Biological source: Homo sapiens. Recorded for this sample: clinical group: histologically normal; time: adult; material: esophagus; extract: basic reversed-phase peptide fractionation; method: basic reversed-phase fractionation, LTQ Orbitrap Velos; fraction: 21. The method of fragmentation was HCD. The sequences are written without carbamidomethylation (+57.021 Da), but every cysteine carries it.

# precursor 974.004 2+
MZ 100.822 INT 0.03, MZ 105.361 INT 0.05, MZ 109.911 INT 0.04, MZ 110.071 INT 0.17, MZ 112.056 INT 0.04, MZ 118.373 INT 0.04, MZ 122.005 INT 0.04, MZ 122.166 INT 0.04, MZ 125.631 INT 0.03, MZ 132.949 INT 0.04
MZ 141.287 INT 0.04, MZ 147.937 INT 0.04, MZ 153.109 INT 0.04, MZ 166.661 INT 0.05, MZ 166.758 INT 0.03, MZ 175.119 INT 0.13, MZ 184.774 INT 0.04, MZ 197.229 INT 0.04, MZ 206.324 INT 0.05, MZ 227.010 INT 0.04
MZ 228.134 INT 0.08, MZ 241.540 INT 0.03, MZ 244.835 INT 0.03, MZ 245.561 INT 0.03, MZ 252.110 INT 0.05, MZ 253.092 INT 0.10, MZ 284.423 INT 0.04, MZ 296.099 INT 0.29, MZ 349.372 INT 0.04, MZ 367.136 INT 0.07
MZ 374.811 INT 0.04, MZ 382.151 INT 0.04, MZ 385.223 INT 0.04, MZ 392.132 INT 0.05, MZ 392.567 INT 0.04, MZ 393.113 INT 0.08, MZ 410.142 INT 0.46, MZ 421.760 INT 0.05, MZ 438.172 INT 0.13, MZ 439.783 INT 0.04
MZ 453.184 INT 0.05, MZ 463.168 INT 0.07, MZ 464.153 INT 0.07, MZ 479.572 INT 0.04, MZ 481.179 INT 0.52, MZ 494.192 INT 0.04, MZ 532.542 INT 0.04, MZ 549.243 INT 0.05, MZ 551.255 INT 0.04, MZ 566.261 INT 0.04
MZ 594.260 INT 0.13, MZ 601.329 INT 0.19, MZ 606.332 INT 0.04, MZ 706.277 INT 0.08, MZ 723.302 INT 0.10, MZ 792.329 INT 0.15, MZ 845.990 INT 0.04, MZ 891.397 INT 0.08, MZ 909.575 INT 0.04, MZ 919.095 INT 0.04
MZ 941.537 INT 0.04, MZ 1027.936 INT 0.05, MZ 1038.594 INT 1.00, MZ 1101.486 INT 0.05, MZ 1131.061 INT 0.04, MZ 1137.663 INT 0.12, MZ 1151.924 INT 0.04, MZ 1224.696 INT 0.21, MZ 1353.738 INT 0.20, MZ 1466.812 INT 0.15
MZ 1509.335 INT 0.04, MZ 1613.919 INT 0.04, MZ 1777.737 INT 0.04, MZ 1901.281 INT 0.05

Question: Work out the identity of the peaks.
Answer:
175.119 y1 +R
601.329 y5
941.537 y8 +LNL
1038.594 y9 +P
1137.663 y10 +V
1224.696 y11 +S
1353.738 y12 +E
1466.812 y13 +L
296.099 b2 +(carb)-DH
410.142 b3 +N
481.179 b4 +A
594.260 b5 +L
723.302 b6 +E
392.132 b3-H2O
393.113 b3-NH3
463.168 b4-H2O
464.153 b4-NH3
706.277 b6-NH3
792.329 b7-H2O
891.397 b8-H2O
382.151 a3
453.184 a4
228.134 int LN
252.110 int HN
110.071 Imm-H

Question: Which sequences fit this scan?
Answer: {"(carb)-DHNALESVPLNLPESLR": "99%"}

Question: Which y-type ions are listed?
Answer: y1, y5, y8, y9, y10, y11, y12 and y13.

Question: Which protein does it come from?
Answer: Mimecan (OGN, P20774), residues 221 to 237.

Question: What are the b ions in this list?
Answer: b2, b3, b4, b5 and b6.

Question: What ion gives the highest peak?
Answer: mz=1038.594; ion=y9; description=the last 9 residues (PLNLPESLR), charge 1+